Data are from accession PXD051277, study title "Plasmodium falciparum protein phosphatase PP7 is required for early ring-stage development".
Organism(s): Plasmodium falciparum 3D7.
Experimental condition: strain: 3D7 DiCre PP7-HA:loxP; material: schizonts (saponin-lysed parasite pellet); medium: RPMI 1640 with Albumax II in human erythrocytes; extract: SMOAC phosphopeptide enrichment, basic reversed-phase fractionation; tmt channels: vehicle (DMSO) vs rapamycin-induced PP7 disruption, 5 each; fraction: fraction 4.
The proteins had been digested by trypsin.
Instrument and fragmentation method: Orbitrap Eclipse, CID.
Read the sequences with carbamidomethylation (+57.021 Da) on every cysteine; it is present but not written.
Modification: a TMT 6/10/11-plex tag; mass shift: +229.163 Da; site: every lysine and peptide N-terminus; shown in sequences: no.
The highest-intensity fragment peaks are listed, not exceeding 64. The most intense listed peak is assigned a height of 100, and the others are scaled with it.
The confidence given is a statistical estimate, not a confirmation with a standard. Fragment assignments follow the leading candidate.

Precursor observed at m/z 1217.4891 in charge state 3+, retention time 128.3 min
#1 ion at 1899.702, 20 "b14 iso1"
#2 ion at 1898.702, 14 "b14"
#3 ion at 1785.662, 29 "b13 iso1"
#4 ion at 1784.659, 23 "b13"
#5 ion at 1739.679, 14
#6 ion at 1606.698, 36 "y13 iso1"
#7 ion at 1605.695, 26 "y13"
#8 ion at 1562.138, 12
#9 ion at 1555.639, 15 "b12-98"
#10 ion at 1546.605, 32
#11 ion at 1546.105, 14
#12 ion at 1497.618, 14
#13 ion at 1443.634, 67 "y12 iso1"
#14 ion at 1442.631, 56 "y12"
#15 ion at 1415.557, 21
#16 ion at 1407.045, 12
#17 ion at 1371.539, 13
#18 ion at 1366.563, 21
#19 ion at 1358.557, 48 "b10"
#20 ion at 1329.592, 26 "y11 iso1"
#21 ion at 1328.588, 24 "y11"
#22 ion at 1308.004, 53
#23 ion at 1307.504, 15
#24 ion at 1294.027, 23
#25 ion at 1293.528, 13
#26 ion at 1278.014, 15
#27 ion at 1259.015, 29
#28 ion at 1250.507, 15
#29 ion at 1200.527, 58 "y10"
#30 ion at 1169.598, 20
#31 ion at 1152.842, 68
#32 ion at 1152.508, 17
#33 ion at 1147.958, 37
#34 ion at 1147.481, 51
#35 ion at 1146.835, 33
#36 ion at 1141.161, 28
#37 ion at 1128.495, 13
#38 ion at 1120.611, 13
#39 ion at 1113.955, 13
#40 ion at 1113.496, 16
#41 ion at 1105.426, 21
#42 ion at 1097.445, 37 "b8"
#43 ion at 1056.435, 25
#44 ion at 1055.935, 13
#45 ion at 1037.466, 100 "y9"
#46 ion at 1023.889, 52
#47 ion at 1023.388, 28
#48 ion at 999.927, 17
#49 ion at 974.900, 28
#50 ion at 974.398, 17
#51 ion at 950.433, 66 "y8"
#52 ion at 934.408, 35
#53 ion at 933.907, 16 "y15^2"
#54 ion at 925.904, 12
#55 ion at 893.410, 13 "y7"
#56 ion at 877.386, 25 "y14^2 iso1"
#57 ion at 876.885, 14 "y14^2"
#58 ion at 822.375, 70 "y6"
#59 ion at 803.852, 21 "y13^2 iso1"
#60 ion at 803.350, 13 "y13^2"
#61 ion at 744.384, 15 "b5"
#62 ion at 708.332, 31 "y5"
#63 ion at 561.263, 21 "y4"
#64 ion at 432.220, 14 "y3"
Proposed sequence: SQNNAS[Phospho]GENFS[Phospho]QMNFYNQYSGANFEQER
Match probability: 95%
Could also be: n/a
PTMs: phosphorylation on S6 and phosphorylation on S11 | Monoisotopic mass: 3649.4446 Da | Intensity explained: 51% | Bonds covered: 16 of 27 | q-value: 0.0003 | Protein match: Inner membrane complex protein 1c, putative (PF3D7_1003600, Q8IK01) | Neutral mass: 3649.445 Da